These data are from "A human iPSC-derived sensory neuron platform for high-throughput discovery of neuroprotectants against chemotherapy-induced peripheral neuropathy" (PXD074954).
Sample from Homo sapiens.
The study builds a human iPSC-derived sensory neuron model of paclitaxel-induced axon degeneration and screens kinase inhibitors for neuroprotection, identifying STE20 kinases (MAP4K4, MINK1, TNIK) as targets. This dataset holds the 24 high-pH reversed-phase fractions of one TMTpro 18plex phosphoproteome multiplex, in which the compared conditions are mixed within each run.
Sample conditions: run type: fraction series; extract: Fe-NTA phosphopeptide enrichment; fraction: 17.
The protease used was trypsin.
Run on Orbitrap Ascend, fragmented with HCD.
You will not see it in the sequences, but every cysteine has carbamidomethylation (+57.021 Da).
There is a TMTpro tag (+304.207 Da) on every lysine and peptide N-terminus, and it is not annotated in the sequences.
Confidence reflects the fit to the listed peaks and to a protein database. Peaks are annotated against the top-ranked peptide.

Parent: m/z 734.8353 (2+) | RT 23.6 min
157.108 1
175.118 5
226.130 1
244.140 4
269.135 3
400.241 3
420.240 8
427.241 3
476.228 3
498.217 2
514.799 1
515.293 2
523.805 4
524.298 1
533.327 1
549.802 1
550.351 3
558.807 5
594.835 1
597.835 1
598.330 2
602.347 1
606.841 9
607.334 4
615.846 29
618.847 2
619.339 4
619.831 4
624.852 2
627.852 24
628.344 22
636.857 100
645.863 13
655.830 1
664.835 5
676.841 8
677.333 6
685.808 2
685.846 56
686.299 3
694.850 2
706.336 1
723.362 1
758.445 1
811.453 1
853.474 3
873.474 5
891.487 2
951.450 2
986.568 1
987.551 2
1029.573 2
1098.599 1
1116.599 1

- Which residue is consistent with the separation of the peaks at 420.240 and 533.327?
  Spacing 113.087 -> leucine or isoleucine (L/I), residue mass 113.084.

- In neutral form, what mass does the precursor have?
  1467.656 Da, i.e. (m/z − 1.00728) × 2.

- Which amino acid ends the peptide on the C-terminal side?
  R (arginine).

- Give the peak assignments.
  175.118 -> y1 +R, 498.217 -> y3 +RS(ph), 420.240 -> b1 +D, 533.327 -> b2 +L, 157.108 -> y1-H2O, 244.140 -> y2-H3PO4, 400.241 -> y3-H3PO4, 951.450 -> y7-H3PO4, 476.228 -> y7-H3PO4²⁺, 602.347 -> b3-H3PO4, 758.445 -> b4-H3PO4, 873.474 -> b5-H3PO4, 1029.573 -> b6-H3PO4, 515.293 -> b6-H3PO4²⁺, 685.846 -> precursor-H3PO4²⁺

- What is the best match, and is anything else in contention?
  DLS(ph)RDRS(ph)R
Assignment confidence: very high, 99%

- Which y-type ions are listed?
  y1 and y3.